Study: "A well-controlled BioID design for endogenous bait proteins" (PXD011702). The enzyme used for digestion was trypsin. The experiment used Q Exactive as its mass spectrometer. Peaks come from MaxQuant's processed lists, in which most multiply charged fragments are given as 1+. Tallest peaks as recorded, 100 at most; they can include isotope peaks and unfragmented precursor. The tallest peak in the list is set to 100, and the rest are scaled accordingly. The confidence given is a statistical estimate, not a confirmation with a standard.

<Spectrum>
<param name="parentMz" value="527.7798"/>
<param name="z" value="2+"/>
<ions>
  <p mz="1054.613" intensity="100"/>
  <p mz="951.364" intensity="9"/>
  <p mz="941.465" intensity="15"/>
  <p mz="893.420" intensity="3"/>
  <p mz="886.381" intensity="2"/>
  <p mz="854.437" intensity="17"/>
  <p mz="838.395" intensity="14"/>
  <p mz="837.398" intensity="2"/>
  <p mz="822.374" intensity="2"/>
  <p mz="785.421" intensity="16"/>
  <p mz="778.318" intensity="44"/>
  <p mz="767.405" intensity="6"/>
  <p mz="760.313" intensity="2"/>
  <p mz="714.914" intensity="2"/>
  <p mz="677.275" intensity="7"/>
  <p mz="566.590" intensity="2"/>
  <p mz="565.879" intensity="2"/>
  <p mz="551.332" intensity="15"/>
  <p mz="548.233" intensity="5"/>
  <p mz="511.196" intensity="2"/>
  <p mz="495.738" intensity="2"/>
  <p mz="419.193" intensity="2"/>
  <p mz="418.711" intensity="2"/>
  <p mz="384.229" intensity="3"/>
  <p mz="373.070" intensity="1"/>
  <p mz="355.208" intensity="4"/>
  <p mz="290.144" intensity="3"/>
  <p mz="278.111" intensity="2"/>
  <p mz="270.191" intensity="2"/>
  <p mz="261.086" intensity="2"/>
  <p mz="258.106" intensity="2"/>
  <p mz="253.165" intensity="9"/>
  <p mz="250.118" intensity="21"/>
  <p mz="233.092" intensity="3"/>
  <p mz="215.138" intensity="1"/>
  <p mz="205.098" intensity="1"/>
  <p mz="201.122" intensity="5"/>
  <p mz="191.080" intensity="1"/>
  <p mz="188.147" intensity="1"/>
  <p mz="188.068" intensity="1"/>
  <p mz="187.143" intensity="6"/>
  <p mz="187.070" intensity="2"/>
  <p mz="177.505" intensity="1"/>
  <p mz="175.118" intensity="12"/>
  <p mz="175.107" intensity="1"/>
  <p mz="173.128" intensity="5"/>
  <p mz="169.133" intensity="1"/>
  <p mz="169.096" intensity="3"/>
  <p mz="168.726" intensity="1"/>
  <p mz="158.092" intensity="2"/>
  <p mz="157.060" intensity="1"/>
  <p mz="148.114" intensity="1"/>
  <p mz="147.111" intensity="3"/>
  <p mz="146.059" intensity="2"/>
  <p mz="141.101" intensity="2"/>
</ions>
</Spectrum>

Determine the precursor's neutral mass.
(m/z − 1.00728) × 2 = 1053.545 Da.

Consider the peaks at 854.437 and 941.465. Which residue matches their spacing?
Peak-to-peak difference 87.028; matches serine (S), residue mass 87.032.

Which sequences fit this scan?
- LSSSEPVHAK | 0.99

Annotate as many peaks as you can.
147.111 y1+ +K | 355.208 y3+ +HA | 551.332 y5+ +PV | 767.405 y7+ +SE | 854.437 y8+ +S | 941.465 y9+ +S | 201.122 b2+ +LS | 837.398 b8+ | 418.711 y8-H2O++ | 173.128 a2+ | 148.114 y1+ iso1

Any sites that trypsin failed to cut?
Missed cleavages: none.

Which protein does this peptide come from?
Nucleolar complex protein 3 homolog (NOC3L, Q8WTT2), residues 114 to 123.

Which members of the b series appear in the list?
b2 and b8.

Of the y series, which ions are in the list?
y1, y3, y5, y7, y8 and y9.